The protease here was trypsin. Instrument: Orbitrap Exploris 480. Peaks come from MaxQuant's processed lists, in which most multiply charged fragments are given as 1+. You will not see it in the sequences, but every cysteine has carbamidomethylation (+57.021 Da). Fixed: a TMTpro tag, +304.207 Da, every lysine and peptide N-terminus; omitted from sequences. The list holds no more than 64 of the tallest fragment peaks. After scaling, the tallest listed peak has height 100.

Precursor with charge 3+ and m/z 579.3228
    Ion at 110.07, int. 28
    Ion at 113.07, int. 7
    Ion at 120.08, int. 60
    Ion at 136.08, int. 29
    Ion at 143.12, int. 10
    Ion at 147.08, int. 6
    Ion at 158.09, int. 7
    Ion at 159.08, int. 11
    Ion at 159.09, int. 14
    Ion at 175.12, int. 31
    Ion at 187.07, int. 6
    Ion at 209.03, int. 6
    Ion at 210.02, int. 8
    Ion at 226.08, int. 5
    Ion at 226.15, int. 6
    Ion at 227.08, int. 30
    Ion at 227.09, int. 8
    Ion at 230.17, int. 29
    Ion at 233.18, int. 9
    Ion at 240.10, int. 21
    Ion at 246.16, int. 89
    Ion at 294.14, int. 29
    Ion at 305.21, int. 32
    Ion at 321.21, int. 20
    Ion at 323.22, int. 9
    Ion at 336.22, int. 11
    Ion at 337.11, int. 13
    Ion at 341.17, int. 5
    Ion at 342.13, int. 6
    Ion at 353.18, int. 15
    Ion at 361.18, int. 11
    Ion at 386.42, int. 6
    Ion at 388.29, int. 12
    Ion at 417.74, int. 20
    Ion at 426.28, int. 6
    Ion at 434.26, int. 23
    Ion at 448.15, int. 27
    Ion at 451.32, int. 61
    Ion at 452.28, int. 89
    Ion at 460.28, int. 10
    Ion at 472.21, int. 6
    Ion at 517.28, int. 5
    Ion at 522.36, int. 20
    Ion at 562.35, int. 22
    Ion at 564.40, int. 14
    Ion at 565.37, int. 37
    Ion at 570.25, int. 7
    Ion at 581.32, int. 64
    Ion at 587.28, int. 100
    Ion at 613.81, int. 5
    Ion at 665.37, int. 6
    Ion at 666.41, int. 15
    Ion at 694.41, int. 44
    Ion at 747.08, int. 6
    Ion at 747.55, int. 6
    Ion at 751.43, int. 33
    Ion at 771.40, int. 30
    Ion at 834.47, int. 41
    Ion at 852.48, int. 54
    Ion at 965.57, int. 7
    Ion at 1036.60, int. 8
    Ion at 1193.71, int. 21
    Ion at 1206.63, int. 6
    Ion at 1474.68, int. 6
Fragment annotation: 175.12 -> y1 +R, 246.16 -> y2 +A, 361.18 -> y3 +D, 587.28 -> y5 +PE, 294.14 -> y5(2+), 771.40 -> y7 +AI, 434.26 -> b1 +E, 581.32 -> b2 +F, 694.41 -> b3 +I, 751.43 -> b4 +G, 852.48 -> b5 +T, 965.57 -> b6 +L, 1036.60 -> b7 +A, 158.09 -> y1-17, 472.21 -> y4-18, 570.25 -> y5-17, 834.47 -> b5-18, 666.41 -> a3, 159.08 -> internal GT, 187.07 -> internal DA, 342.13 -> internal PED, 120.08 -> Imm-F, 305.21 -> cleaved tag
Candidate peptides:
1. EFIGTLAIPEDAR - 99%
Modified residues: only the fixed ones | Calculated monoisotopic mass: 1734.9477 Da | Explained intensity: 51% | Bonds covered: 11 of 12 | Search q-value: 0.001 | Precursor neutral mass: 1734.947 Da | Stretches of unproven order: P9-E10